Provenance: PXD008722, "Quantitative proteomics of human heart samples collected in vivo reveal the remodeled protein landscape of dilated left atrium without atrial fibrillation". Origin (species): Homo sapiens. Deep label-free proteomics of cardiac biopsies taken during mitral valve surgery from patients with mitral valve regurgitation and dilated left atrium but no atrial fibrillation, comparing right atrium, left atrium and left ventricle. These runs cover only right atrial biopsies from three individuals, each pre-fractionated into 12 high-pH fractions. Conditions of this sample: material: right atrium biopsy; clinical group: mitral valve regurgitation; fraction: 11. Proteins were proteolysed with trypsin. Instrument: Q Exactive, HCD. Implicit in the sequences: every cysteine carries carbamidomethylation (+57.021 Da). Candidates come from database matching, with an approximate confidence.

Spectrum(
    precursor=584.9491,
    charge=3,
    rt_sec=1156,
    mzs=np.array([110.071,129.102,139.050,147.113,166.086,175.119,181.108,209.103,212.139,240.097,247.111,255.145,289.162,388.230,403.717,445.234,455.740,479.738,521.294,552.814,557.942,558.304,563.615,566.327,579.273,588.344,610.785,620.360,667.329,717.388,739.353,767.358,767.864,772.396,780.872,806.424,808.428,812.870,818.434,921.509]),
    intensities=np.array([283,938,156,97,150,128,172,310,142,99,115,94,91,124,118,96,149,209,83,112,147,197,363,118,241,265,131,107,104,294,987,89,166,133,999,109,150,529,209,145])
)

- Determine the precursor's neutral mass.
  Result 1751.825 Da; calc: (m/z − 1.00728) × 3.

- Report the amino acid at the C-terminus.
  Arginine, R.

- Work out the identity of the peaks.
  780.872 [y14-CH4SO++], 739.353 [y13++], 812.870 [y14++], 563.615 [precursor-CH4SO+++], 579.273 [precursor-NH3+++], 479.738 [y8++], 558.304 [y5+], 212.139 [b2-CH4SO+], 610.785 [y10++], 175.119 [y1+], 667.329 [y11++], 255.145 [y2-NH3+]

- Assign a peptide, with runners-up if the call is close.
  KM(ox)GSIFDREDQASPR
Estimated probability: 99%

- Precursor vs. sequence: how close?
  The computed m/z is 584.9493; the error is therefore -0.3 ppm.

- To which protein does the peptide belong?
  Smoothelin (SMTN, P53814), residues 717 to 731.

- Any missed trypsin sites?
  Missed cleavages: 2; C-terminal to K1 and R8.